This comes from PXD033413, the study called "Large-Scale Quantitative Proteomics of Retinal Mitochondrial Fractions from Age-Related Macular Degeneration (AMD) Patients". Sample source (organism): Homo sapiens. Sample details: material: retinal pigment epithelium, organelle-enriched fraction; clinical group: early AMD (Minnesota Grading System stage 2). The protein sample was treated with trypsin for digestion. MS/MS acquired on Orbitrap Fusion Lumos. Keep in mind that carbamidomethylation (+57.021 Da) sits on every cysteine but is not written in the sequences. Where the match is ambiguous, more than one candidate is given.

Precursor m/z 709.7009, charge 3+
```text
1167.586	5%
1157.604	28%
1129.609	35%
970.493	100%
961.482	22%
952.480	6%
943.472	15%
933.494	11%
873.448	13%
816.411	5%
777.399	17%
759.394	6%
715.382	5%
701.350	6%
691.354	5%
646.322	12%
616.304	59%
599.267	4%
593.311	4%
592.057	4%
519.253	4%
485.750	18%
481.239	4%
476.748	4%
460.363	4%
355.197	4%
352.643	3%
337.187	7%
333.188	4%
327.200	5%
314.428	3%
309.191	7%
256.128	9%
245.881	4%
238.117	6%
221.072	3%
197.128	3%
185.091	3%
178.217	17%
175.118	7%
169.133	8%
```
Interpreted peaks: y1+ +R 175.118, y5+ 519.253, y6+ +P 616.304, y7+ +V 715.382, y8+ +T 816.411, y9+ +G 873.448, y10+ +P 970.493, y10++ 485.750, b6+ 593.311, b8+ +PS 777.399, b10+ +PS 961.482, b10++ 481.239, b12+ +PV 1157.604, y6-NH3+ 599.267, y10-H2O+ 952.480, y10-H2O++ 476.748, b8-H2O+ 759.394, b10-H2O+ 943.472, a10+ 933.494, a12+ 1129.609, int(PV-CO) 169.133, int(PS) 185.091, int(PV) 197.128, int(APS-H2O) 238.117, int(APS) 256.128, int(VPGT) 355.197
ID: GNPRPAPSPSPVPGTVPGASER (90%)
Precursor mass error: -2.8 ppm; Intensity explained: 82%; Bond coverage: 10 of 21; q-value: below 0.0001; Protein: Asc-type amino acid transporter 1 (SLC7A10, Q9NS82); Position in protein: 12-33; Organism: Homo sapiens; Neutral mass: 2126.081 Da